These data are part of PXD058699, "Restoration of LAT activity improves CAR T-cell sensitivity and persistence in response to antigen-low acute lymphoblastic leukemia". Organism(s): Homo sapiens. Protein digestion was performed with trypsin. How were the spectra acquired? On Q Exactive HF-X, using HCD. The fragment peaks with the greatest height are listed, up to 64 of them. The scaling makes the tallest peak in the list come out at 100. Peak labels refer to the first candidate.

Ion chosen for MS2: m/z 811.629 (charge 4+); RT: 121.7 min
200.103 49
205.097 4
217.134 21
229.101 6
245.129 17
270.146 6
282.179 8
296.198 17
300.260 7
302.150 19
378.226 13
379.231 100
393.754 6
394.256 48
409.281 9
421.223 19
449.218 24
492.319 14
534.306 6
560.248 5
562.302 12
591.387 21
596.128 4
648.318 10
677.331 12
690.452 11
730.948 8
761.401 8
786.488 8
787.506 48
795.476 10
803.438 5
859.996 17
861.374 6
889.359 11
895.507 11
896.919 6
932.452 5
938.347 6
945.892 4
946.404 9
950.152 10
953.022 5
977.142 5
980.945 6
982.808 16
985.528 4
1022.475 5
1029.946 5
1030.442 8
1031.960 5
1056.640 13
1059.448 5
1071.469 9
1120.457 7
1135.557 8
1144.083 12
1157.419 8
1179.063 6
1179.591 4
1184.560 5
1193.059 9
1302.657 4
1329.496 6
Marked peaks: 282.179 -> y2 +MK(+4), 379.231 -> y3 +P, 492.319 -> y4 +I, 591.387 -> y5 +V, 296.198 -> y5 2+, 690.452 -> y6 +V, 787.506 -> y7 +P, 394.256 -> y7 2+, 1056.640 -> y10 +PAT, 730.948 -> y13 2+ +ER(+6)I, 795.476 -> y14 2+ +E, 859.996 -> y15 2+ +E, 895.507 -> y16 2+ +A, 953.022 -> y17 2+ +D, 1184.560 -> y20 2+ +S(ph)DT(ph), 200.103 -> b2 +AQ, 648.318 -> b6, 761.401 -> b7 +I, 1135.557 -> y20-H3PO4 2+, 1193.059 -> y21-H3PO4 2+, 205.097 -> int. FG, 217.134 -> int. PF-CO, 229.101 -> int. PM, 245.129 -> int. PF, 270.146 -> int. PAT, 302.150 -> int. PFG, 409.281 -> int. PVVI, 449.218 -> int. PFGF, 562.302 -> int. PFGFI, 677.331 -> int. PFGFID
Peptide call: AQPFGFIDS(ph)DT(ph)DAEEER(+6)IPATPVVIPMK(+4)
Confidence in the match: 0.99
Alternatives: n/a
Theoretical neutral mass: 3242.4893 Da
Matched intensity: 69%
Cleavages seen: 16 of 27
Taxon: Homo sapiens
Precursor neutral mass: 3242.487 Da
Order not fixed by the main ion series: A1-Q2, P3-F6, S9-T11, E16-I18, P19-T21, M27-K28